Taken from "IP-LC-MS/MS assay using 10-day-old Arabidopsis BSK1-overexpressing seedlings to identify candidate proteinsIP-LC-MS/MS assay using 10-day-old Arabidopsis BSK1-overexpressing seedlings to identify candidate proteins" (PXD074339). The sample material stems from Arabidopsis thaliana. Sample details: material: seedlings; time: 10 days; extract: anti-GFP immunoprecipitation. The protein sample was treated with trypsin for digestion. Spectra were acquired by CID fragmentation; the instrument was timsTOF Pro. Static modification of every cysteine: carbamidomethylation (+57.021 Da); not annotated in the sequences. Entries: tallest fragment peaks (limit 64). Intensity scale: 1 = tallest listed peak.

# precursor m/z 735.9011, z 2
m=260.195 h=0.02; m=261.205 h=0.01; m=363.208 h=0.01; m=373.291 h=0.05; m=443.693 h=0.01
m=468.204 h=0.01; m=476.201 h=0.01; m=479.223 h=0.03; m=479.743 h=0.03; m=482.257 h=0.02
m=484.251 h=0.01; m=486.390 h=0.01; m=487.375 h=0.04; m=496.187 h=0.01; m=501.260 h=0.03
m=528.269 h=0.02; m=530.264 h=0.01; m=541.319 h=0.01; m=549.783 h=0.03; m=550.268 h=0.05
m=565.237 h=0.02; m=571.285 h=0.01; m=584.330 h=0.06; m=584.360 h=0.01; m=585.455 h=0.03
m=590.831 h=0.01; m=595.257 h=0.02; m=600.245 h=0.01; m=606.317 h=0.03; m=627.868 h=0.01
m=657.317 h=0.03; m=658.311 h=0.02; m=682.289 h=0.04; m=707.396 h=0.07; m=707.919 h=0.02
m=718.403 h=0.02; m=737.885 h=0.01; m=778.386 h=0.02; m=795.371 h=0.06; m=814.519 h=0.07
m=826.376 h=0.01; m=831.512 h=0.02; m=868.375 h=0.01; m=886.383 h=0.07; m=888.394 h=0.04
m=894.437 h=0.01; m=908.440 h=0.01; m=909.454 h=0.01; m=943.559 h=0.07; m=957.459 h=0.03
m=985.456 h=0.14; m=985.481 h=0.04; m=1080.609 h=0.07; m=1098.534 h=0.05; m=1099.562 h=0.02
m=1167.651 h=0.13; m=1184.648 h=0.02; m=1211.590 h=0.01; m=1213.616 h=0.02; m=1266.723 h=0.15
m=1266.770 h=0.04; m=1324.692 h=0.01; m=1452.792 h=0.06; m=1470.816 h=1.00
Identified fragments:
* 260.20 = y2
* 373.29 = y3
* 814.52 = y7
* 943.56 = y8
* 1080.61 = y9
* 1167.65 = y10
* 584.33 = y10++
* 1266.72 = y11
* 707.40 = y12++
* 528.27 = b5
* 657.32 = b6
* 886.38 = b8
* 443.69 = b8++
* 985.46 = b9
* 1098.53 = b10
* 1211.59 = b11
* 606.32 = b11++
* 1324.69 = b12
* 868.38 = b8-H2O
* 957.46 = a9
* 1470.82 = p
* 496.19 = HEND internal
Best candidate: GFVSHENDVILLK
Est. probability: 0.99
Close rivals: none
Modifications: none; Molecular formula: C67H107N17O20; Mass error: -0.1 ppm; Intensity explained: 69%; Cleavages seen: 11 of 12; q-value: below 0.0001